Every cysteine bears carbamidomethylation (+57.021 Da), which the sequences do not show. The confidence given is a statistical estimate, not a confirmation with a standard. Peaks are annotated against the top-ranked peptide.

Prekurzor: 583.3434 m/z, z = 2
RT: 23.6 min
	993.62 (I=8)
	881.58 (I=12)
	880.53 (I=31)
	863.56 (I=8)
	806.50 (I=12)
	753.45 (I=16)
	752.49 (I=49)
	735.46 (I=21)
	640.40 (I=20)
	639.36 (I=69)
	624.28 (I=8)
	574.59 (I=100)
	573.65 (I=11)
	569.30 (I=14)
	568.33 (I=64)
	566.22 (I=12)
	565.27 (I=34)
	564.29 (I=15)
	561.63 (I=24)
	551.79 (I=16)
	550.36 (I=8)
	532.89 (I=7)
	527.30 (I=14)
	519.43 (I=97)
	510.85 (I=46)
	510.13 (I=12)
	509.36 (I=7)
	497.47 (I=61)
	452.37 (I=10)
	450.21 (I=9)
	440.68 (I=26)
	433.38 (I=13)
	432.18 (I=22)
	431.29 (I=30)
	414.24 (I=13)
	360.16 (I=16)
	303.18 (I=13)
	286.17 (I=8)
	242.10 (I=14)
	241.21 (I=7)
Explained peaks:
303.18 y2+ +RK
360.16 y3+ +G
431.29 y4+ +A
568.33 y5+ +H
639.36 y6+ +A
752.49 y7+ +L
880.53 y8+ +Q
440.68 y8++
993.62 y9+ +I
497.47 y9++
532.89 y10++ +A
286.17 b3+ +TAI
414.24 b4+ +Q
527.30 b5+ +L
735.46 b7+ +AH
806.50 b8+ +A
550.36 y5-H2O+
509.36 b5-H2O+
574.59 precursor-H2O++
569.30 y5+ isotope
640.40 y6+ isotope
753.45 y7+ isotope
881.58 y8+ isotope
Interpretation: TAIQLAHAGRK (99%)
PTMs: none
Molecular formula: C50H88N18O14
Calculated monoisotopic mass: 1164.6727 Da
Share of listed intensity explained: 63%
Cleavages seen: 9 of 10
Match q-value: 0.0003
Organism: Thermaerobacillus caldiproteolyticus

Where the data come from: The sample was sourced from Thermaerobacillus caldiproteolyticus. Peptides were produced with trypsin as the protease. MS instrument: LTQ Orbitrap Elite | fragmentation: CID. Fragment tolerance: 0.5 m/z.